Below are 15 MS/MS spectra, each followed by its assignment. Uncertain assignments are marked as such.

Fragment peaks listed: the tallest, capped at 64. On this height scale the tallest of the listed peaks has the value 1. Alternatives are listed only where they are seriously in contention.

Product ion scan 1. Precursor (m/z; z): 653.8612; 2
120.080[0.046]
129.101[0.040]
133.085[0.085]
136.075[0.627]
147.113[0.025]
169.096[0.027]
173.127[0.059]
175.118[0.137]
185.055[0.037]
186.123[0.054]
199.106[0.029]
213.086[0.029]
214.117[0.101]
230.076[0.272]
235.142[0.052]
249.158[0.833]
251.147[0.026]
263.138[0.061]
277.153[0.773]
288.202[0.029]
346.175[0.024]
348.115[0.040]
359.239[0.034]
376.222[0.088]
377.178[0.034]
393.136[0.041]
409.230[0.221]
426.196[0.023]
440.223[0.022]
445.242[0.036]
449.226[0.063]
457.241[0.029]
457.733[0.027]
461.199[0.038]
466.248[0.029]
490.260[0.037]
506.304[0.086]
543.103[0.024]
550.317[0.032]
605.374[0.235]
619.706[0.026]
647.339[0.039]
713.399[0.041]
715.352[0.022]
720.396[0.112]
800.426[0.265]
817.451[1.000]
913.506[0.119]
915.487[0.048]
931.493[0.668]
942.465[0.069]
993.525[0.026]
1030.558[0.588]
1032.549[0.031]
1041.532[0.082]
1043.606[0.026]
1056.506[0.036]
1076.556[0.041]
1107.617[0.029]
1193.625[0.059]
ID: LYVNPDVFAIR
How sure: 0.99
Share of listed intensity explained: 80%
Cleavages seen: 10 of 10
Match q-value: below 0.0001
Source protein: Dot/Icm T4SS effector (CELE_R05H10.3, G5EDL4)
Interpreted peaks: y1 175.118 | y2 288.202 | y3 359.239 | y4 506.304 | y5 605.374 | y6 720.396 | y7 817.451 | y7++ 409.230 | y8 931.493 | y8++ 466.248 | y9 1030.558 | y10 1193.625 | b2 277.153 | b3 376.222 | b4 490.260 | y7-NH3 800.426 | y8-H2O++ 457.241 | y8-NH3++ 457.733 | a2 249.158 | VN-CO internal 186.123 | PD internal 213.086 | VN internal 214.117 | YV-CO internal 235.142 | YV internal 263.138 | YVN internal 377.178 | VNPD internal 426.196 | immonium F 120.080 | immonium Y 136.075

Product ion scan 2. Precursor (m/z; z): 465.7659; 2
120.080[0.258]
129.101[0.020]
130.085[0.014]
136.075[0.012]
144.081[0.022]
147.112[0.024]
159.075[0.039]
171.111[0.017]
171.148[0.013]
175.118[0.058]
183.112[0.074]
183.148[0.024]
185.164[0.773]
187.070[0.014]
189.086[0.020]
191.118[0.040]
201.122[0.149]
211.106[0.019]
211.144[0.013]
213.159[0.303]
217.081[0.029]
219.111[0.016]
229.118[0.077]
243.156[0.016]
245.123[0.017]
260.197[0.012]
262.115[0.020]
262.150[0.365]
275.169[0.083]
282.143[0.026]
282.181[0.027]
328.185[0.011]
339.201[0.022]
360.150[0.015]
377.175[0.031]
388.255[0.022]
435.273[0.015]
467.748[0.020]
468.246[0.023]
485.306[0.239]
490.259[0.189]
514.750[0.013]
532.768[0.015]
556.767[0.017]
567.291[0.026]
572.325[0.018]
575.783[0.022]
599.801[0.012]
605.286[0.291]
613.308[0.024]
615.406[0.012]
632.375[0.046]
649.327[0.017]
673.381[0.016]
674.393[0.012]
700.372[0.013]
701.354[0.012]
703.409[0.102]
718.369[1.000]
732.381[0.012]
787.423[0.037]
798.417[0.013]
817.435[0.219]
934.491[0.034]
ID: IVLDLDSR
How sure: 0.99
Share of listed intensity explained: 68%
Cleavages seen: 7 of 7
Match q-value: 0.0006
Source protein: Helicase ATP-binding domain-containing protein (drh-3, Q93413)
Interpreted peaks: y1 175.118 | y2 262.150 | y3 377.175 | y4 490.259 | y5 605.286 | y6 718.369 | y7 817.435 | b2 213.159 | y2-NH3 245.123 | y3-NH3 360.150 | a2 185.164 | LD-CO internal 201.122 | LD internal 229.118 | VLD internal 328.185

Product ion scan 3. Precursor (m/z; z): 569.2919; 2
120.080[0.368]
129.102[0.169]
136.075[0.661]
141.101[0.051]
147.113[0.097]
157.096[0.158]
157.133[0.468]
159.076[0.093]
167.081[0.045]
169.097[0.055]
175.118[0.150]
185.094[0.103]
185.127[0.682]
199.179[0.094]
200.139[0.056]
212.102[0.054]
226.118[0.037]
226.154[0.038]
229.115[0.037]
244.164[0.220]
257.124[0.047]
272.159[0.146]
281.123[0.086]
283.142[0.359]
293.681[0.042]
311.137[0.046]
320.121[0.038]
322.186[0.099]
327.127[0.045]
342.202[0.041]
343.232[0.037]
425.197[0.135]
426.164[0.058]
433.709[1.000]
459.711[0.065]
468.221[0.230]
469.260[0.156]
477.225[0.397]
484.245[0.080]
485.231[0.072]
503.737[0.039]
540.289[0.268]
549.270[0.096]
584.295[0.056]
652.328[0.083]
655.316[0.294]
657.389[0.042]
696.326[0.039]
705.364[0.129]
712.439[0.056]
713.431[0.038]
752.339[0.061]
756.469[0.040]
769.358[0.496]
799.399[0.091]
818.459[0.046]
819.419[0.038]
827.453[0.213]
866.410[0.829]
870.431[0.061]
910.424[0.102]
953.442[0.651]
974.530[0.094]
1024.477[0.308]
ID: LASPNDAFFR
How sure: 0.90
Share of listed intensity explained: 64%
Cleavages seen: 8 of 9
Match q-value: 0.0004
Source protein: PIH1 N-terminal domain-containing protein (CELE_F32D8.4, Q19965)
Interpreted peaks: y1 175.118 | y2 322.186 | y4 540.289 | y5 655.316 | y6 769.358 | y7 866.410 | y7++ 433.709 | y8 953.442 | y8++ 477.225 | y9 1024.477 | b2 185.127 | b3 272.159 | y6-NH3 752.339 | y7-NH3++ 425.197 | y8-H2O++ 468.221 | y9-H2O++ 503.737 | a2 157.133 | a3 244.164 | AS internal 159.076 | PN internal 212.102 | PND internal 327.127 | immonium F 120.080

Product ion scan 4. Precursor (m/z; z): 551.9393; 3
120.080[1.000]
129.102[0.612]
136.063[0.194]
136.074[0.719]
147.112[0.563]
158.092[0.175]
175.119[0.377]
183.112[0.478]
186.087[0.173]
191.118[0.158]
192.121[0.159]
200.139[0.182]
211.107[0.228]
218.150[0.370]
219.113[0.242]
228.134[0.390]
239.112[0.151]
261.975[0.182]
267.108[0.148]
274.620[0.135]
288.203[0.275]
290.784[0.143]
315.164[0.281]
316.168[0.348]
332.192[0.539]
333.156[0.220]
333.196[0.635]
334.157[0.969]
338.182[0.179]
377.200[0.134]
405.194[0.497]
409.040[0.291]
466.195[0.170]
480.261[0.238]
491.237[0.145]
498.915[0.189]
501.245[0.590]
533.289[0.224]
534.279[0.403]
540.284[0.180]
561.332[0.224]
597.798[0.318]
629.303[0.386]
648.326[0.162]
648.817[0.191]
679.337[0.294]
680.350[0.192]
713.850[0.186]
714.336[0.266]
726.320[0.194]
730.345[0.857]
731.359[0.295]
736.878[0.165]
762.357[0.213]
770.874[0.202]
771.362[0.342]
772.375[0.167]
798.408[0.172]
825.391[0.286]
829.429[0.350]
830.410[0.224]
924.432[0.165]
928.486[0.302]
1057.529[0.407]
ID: LNMTHEVVTQYYR
How sure: 0.99
Share of listed intensity explained: 30%
Cleavages seen: 11 of 12
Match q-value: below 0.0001
Source protein: Serine/threonine kinase NLK (lit-1, Q9U9Y8)
Interpreted peaks: y1 175.119 | y2 338.182 | y3 501.245 | y4 629.303 | y5 730.345 | y7 928.486 | y8 1057.529 | y9++ 597.798 | y10++ 648.326 | b2 228.134 | b6 726.320 | b7 825.391 | y1-NH3 158.092 | y12-NH3++ 762.357 | b2-NH3 211.107 | a2 200.139 | immonium Y 136.074

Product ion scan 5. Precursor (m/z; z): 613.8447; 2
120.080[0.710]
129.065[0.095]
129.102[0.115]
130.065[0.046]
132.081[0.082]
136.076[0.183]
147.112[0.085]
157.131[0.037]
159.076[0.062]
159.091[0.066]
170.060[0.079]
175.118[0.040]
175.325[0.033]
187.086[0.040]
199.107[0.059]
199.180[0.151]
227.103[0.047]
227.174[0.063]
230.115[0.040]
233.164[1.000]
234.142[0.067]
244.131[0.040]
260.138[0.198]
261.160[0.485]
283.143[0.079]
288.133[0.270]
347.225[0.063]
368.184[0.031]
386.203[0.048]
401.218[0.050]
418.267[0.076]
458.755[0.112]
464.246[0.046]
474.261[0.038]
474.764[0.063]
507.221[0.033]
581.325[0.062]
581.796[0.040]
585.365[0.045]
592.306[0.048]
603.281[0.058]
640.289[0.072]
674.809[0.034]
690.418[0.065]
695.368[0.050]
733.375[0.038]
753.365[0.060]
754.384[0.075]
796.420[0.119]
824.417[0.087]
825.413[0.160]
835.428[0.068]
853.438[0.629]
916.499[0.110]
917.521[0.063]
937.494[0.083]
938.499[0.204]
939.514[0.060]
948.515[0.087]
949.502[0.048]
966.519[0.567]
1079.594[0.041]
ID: FLIGTNYALSK
How sure: 0.99
Share of listed intensity explained: 63%
Cleavages seen: 10 of 10
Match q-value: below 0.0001
Source protein: Polycomb protein mes-6 (mes-6, Q9GYS1)
Interpreted peaks: y1 147.112 | y2 234.142 | y3 347.225 | y4 418.267 | y5 581.325 | y6 695.368 | y7 796.420 | y8 853.438 | y9 966.519 | y10 1079.594 | b2 261.160 | y1-H2O 129.102 | y8-H2O 835.428 | y9-H2O 948.515 | y9-NH3 949.502 | y9-H2O++ 474.764 | a2 233.164 | GT internal 159.076 | LI-CO internal 199.180 | LI internal 227.174 | IGTN internal 386.203 | immonium F 120.080 | immonium Y 136.076

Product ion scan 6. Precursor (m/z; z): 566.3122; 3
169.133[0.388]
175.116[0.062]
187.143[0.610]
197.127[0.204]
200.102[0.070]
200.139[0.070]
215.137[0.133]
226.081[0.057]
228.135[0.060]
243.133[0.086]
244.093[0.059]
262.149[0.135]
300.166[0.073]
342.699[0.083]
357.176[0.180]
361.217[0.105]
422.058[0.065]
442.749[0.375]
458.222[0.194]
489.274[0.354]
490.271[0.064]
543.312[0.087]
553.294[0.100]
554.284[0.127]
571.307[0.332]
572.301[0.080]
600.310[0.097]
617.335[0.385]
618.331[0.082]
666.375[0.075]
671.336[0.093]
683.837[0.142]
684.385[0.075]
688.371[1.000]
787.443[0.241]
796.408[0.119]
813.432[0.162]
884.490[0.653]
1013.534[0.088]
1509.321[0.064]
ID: TIENILEPVAQQVSR
How sure: 0.99
Share of listed intensity explained: 87%
Cleavages seen: 12 of 14
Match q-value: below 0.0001
Interpreted peaks: y1 175.116 | y2 262.149 | y3 361.217 | y4 489.274 | y5 617.335 | y6 688.371 | y7 787.443 | y8 884.490 | y8++ 442.749 | y9 1013.534 | b2 215.137 | b4 458.222 | b5 571.307 | b6 684.385 | b7 813.432 | y5-NH3 600.310 | y5-H2O++ 300.166 | y6-NH3 671.336 | b2-H2O 197.127 | b5-H2O 553.294 | b5-NH3 554.284 | b6-H2O 666.375 | b7-NH3 796.408 | a2 187.143 | a5 543.312 | AQ internal 200.102 | NI-CO internal 200.139 | EN-H2O internal 226.081 | NI internal 228.135 | IE internal 243.133 | EN internal 244.093 | IEN internal 357.176

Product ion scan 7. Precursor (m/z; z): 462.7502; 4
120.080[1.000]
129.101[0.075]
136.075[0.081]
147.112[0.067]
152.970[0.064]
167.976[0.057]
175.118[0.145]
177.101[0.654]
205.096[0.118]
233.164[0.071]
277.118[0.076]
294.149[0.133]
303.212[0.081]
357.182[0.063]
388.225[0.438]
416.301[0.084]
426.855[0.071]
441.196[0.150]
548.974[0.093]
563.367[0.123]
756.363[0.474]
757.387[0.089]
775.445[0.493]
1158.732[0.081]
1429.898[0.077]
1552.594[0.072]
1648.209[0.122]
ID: GFERPPFELPDFIKR
How sure: 0.99
Share of listed intensity explained: 66%
Cleavages seen: 7 of 14
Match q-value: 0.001
Source protein: PSP proline-rich domain-containing protein (sftb-2, O16997)
Interpreted peaks: y1 175.118 | y2 303.212 | y3 416.301 | y4 563.367 | y6 775.445 | y6++ 388.225 | b2 205.096 | b5++ 294.149 | a2 177.101 | FE internal 277.118 | immonium F 120.080

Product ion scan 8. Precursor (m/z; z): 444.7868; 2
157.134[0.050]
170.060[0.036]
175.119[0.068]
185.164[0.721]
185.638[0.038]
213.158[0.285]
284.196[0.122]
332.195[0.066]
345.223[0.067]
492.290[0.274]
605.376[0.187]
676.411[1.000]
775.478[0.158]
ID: LVALFVAR
How sure: 0.99
Share of listed intensity explained: 96%
Cleavages seen: 6 of 7
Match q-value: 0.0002
Source protein: Pre-RNA processing 21 (prp-21, G5ECL3)
Interpreted peaks: y1 175.119 | y3 345.223 | y4 492.290 | y5 605.376 | y6 676.411 | y7 775.478 | b2 213.158 | b3 284.196 | a2 185.164 | ALF internal 332.195

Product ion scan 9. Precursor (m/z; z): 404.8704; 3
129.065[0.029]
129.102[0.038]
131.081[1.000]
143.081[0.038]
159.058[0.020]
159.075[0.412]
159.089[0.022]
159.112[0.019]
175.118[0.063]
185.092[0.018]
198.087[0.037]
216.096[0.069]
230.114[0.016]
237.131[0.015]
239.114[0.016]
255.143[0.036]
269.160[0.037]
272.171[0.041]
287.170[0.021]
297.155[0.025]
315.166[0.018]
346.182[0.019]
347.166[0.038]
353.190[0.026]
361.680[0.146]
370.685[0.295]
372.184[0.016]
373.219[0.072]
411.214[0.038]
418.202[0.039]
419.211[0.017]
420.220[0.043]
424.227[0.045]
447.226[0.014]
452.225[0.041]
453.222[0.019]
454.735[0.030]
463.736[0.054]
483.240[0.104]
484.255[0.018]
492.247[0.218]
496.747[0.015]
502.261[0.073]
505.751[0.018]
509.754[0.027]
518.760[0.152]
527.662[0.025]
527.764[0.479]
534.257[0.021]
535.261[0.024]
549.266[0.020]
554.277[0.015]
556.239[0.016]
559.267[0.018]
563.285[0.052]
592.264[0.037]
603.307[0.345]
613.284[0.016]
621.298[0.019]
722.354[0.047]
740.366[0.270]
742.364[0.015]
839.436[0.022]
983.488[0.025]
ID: SAAGSVHTETPR
How sure: 0.99
Share of listed intensity explained: 86%
Cleavages seen: 11 of 11
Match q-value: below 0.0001
Source protein: cGMP-dependent protein kinase interacting domain-containing protein (mel-11, G5ECD7)
Interpreted peaks: y1 175.118 | y2 272.171 | y3 373.219 | y4 502.261 | y5 603.307 | y6 740.366 | y6++ 370.685 | y7 839.436 | y7++ 420.220 | y8++ 463.736 | y9 983.488 | y9++ 492.247 | y10++ 527.764 | y11++ 563.285 | b2 159.075 | b3 230.114 | y2-NH3 255.143 | y4-H2O 484.255 | y6-H2O 722.354 | y6-H2O++ 361.680 | y7-H2O++ 411.214 | y8-H2O++ 454.735 | y9-H2O++ 483.240 | y10-H2O++ 518.760 | y11-H2O++ 554.277 | b8-H2O++ 347.166 | a2 131.081 | AG internal 129.065 | AA internal 143.081 | AGS-H2O internal 198.087 | AGS internal 216.096 | HT internal 239.114 | AGSV internal 315.166

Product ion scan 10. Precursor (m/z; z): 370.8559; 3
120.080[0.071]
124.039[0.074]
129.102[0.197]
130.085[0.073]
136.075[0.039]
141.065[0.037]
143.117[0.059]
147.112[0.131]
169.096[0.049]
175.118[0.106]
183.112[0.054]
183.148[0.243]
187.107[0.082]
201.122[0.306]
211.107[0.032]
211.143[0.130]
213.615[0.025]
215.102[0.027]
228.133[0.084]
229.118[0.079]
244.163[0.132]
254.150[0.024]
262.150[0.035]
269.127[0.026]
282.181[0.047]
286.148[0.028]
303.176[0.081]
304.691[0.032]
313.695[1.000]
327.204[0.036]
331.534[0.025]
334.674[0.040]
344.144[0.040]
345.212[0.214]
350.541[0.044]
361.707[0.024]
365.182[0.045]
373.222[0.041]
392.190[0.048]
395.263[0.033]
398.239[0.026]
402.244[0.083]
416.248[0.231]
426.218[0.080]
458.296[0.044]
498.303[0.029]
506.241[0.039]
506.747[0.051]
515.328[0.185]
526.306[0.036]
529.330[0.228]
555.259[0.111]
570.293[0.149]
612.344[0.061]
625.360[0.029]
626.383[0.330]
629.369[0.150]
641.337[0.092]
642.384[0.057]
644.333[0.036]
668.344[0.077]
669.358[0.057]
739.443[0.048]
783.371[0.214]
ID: VDIDIEHNR
How sure: 0.90
Share of listed intensity explained: 15%
Cleavages seen: 7 of 8
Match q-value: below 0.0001
Source protein: Structural maintenance of chromosomes protein 4 (smc-4, Q20060)
Interpreted peaks: y1 175.118 | y3 426.218 | y3++ 213.615 | y4 555.259 | y5 668.344 | y5++ 334.674 | y6 783.371 | y6++ 392.190 | y8++ 506.241 | b2 215.102 | y4-H2O++ 269.127 | a2 187.107 | p-NH3+++ 365.182

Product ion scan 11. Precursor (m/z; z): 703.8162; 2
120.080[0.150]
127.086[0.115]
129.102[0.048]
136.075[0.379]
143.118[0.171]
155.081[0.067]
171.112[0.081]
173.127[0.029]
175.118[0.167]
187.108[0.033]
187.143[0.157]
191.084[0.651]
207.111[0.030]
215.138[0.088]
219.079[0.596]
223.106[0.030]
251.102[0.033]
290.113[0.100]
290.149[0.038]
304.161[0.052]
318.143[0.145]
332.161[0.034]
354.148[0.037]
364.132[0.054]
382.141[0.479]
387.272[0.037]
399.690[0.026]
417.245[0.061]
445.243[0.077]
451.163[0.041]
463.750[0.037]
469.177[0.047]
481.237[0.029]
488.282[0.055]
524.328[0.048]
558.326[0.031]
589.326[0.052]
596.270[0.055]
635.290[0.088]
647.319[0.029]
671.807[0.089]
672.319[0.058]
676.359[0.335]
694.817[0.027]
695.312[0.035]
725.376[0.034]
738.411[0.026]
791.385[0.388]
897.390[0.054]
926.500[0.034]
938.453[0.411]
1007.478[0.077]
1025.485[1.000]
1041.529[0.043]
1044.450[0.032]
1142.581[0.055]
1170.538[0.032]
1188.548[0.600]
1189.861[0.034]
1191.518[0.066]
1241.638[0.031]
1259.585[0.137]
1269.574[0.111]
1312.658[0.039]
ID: M[Oxidation]AYSFDSTALER
How sure: 0.99
Share of listed intensity explained: 74%
Cleavages seen: 11 of 11
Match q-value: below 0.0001
Source protein: ATPase family AAA domain-containing protein 3 (atad-3, Q20748)
Interpreted peaks: y1 175.118 | y2 304.161 | y3 417.245 | y4 488.282 | y5 589.326 | y6 676.359 | y7 791.385 | y8 938.453 | y9 1025.485 | y10 1188.548 | y11 1259.585 | b2 219.079 | b3 382.141 | b4 469.177 | y9-H2O 1007.478 | y10-H2O 1170.538 | b2-CH4SO 155.081 | b3-CH4SO 318.143 | b3-H2O 364.132 | b4-H2O 451.163 | a2 191.084 | a3 354.148 | YS-CO internal 223.106 | YS internal 251.102 | immonium F 120.080 | immonium Y 136.075

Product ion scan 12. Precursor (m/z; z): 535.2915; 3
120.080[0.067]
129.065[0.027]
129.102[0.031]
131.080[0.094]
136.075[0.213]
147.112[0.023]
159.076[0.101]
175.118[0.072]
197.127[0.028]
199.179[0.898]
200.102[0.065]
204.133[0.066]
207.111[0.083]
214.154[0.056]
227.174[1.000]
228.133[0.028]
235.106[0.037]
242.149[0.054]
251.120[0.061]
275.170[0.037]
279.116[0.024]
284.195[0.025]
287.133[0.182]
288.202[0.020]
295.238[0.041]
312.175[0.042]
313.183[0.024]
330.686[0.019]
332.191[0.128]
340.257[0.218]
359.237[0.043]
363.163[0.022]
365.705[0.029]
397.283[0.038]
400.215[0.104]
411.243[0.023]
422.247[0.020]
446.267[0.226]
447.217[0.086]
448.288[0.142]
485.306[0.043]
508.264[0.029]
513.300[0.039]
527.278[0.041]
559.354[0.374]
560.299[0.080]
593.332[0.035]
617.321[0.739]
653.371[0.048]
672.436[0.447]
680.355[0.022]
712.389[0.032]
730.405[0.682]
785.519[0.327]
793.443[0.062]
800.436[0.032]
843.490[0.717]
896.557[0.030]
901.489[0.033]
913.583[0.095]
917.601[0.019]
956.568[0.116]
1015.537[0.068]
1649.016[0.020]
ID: YAQLINTFELVHR
How sure: 0.90
Share of listed intensity explained: 9%
Cleavages seen: 9 of 12
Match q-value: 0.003
Source protein: Rho-GAP domain-containing protein (CELE_F23H11.4, H2KZV4)
Interpreted peaks: y1 175.118 | y2 312.175 | y3 411.243 | y5 653.371 | y6 800.436 | y7 901.489 | y8 1015.537 | y8++ 508.264 | b2 235.106 | b3 363.163 | y12-NH3++ 712.389 | a2 207.111 | immonium F 120.080 | immonium Y 136.075

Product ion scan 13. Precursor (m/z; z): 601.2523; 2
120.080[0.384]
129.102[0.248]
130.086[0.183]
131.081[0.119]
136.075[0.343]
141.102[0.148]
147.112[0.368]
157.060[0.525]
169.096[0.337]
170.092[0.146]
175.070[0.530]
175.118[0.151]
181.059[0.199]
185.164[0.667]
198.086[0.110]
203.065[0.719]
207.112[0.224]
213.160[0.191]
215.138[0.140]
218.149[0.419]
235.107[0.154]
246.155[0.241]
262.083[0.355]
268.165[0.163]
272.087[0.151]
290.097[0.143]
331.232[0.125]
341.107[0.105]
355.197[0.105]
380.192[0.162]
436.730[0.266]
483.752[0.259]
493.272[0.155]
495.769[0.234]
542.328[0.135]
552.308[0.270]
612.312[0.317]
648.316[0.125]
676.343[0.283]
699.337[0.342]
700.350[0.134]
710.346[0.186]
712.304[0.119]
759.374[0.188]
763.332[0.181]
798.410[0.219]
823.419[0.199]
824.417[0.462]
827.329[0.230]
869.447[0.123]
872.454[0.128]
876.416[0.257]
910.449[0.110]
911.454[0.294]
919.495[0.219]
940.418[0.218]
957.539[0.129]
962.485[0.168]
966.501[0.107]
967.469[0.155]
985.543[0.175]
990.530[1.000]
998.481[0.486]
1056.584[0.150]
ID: NM[Oxidation]LDQDFM[Oxidation]R
How sure: 0.90
Share of listed intensity explained: 13%
Cleavages seen: 4 of 8
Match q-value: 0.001
Source protein: Serine/threonine-protein phosphatase 4 regulatory subunit 1 (ppfr-1, G5ECH5)
Interpreted peaks: y1 175.118 | y5 712.304 | y6 827.329 | y7 940.418 | b2 262.083 | y6-CH4SO 763.332 | y7-CH4SO 876.416 | b2-CH4SO 198.086 | immonium F 120.080

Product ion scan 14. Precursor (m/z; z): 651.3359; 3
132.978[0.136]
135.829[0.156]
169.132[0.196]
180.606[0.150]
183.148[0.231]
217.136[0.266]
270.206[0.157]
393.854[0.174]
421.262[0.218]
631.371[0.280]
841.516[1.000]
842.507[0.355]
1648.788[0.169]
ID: IMGLHDDNSQPIEILTR
How sure: 0.60
Interpreted peaks: y5 631.371 | y7 841.516 | y7++ 421.262 | a2 217.136

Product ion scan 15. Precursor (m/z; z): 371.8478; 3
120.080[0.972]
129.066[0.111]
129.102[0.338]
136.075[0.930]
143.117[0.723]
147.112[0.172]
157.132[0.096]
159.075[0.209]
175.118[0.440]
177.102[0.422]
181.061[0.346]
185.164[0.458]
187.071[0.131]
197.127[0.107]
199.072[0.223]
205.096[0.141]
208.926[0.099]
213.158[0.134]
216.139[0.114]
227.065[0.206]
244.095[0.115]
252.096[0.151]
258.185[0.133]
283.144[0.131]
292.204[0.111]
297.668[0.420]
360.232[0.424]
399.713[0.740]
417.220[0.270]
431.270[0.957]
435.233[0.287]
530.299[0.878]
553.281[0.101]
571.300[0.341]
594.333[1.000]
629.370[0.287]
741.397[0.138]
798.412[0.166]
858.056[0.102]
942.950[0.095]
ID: EDAGFYAGKR
How sure: 0.99
Share of listed intensity explained: 59%
Cleavages seen: 7 of 9
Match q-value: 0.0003
Source protein: Large ribosomal subunit protein eL33 (rpl-35A, P49180)
Interpreted peaks: y1 175.118 | y3 360.232 | y4 431.270 | y4++ 216.139 | y5 594.333 | y5++ 297.668 | y6 741.397 | y7 798.412 | y7++ 399.713 | y8++ 435.233 | b2-H2O 227.065 | AG internal 129.066 | DA-CO internal 159.075 | GF-CO internal 177.102 | DA internal 187.071 | GF internal 205.096 | immonium F 120.080 | immonium Y 136.075

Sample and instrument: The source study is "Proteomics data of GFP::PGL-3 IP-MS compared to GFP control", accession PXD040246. Sample species: Caenorhabditis elegans. The protease used was trypsin. Acquired on Orbitrap Exploris 480 with HCD.